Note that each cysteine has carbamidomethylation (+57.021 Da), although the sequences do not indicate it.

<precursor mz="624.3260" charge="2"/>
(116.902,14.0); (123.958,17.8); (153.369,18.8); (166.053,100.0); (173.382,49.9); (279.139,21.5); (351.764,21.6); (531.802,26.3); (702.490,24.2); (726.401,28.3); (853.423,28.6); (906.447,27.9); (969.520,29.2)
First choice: VTHQLFVSGLM[Oxidation]
Estimated confidence: leaning
Identified fragments: 166.053 = y1; 279.139 = y2; 726.401 = b6; 969.520 = b9

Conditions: The sample comes from Ferrimicrobium acidiphilum DSM 19497. Experimental condition: strain: DSM 19497; material: cells. The digestion used trypsin. Instrument: Orbitrap Fusion (fragmentation by HCD).